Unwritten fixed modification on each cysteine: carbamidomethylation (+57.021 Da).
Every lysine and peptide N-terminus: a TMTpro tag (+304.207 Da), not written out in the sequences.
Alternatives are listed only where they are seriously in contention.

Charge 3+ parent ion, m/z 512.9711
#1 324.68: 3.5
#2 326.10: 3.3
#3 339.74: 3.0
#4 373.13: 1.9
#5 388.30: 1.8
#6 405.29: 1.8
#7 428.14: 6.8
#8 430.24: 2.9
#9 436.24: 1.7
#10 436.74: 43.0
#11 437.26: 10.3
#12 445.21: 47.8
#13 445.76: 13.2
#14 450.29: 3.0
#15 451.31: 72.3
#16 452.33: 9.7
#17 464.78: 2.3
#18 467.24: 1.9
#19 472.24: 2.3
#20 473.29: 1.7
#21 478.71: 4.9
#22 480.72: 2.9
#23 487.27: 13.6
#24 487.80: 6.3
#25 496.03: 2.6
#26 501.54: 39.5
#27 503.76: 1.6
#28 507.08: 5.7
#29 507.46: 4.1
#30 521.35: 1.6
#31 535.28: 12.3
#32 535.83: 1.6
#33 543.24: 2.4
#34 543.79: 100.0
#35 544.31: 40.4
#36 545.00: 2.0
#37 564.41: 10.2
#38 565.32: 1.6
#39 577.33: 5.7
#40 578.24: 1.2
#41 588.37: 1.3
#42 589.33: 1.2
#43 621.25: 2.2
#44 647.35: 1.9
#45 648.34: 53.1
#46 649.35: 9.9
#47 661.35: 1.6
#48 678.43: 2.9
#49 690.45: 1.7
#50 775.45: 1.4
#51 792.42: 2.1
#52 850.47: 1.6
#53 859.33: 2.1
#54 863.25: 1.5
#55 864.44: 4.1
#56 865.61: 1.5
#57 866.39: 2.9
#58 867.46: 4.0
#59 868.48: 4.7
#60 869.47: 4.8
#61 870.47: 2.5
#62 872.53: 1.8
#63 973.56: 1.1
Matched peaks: 451.31: y1 +K; 564.41: y2 +L; 678.43: y3 +N; 339.74: y3(2+); 792.42: y4 +N; 445.21: y5(2+) +P; 480.72: y6(2+) +A; 577.33: b3 +TGN; 648.34: b4 +A; 324.68: b4(2+); 859.33: b6 +PN; 430.24: b6(2+); 487.27: b7(2+) +N; 543.79: b8(2+) +L; 535.28: b8-H2O(2+) or b8-NH3(2+); 452.33: y1 M+1; 565.32: y2 M+1; 578.24: b3 M+1; 649.35: b4 M+1
Matches:
- TGNAPNNLK | 0.99
Modifications: only the fixed ones
Elemental formula: C54[13C]14H115N15[15N]4O20
Precursor error: -0.1 ppm
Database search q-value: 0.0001
From protein: Neutral metalloproteinase (KY5_5586c, A0A291QGJ2)
Residues: 590-598
Order not fixed by the main ion series: T1-N3

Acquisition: The origin of the sample is Streptomyces formicae. Biomass from SFM agar (5 days, cellophane) lysed in SDS, chloroform/methanol precipitation, trypsin digestion in SDC, TMT16plex labelling, pooled, high-pH reversed-phase fractionation, LC-MS/MS on Orbitrap Eclipse. Sample conditions: material: whole-cell biomass; medium: SFM agar; time: 5 days growth. Protease for the digest: trypsin. MS/MS on Orbitrap Eclipse, fragmentation by CID. Expect fragment mass errors of up to 0.5 m/z.